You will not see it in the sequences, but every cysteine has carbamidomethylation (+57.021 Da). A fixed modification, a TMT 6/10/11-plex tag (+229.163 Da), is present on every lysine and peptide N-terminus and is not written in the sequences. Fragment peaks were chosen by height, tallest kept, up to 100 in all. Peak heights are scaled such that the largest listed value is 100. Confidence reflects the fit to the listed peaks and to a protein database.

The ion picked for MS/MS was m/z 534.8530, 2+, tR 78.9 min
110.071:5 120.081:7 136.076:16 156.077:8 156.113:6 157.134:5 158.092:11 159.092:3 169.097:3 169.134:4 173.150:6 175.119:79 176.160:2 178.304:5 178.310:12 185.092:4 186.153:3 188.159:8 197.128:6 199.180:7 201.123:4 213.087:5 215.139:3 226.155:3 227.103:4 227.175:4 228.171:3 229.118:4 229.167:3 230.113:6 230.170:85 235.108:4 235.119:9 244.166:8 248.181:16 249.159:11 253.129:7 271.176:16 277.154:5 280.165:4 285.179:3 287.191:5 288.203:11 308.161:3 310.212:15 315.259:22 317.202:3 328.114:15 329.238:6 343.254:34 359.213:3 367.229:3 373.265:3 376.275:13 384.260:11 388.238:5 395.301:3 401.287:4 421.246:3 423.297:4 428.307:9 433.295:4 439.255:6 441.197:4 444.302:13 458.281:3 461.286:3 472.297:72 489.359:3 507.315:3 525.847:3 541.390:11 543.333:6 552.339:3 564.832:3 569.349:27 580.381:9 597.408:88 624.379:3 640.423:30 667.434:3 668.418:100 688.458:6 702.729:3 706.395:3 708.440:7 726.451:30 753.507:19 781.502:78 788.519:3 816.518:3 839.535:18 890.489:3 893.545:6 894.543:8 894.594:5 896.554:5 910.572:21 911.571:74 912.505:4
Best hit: IEPVLIR (confidence 90%); or LEPVLLR (confidence 10%)
Intensity explained: 63%
Bonds covered: 6 of 6
Interpreted peaks under the best match:
158.092 y1-NH3
169.134 int. PV-CO
175.119 y1
197.128 int. PV
199.180 int. LI-CO
227.103 int. EP
227.175 int. LI
230.170 whole tag
271.176 y2-NH3
288.203 y2
310.212 int. PVL
315.259 a1
343.254 b1
384.260 y3-NH3
401.287 y3
423.297 int. PVLI
439.255 int. EPVL
444.302 a2
472.297 b2
525.847 p-H2O++
569.349 b3
580.381 y5-NH3
597.408 y5
640.423 a4
668.418 b4
708.440 y6-H2O
726.451 y6
753.507 a5
781.502 b5
894.594 b6

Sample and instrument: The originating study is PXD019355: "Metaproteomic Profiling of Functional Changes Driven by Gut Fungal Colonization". The sample was prepared from Mus musculus. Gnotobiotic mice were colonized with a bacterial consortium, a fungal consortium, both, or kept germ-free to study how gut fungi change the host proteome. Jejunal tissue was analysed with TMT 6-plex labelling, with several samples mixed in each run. Sample conditions: material: jejunal tissue. Protease: trypsin. Setup: Orbitrap Fusion Lumos, HCD.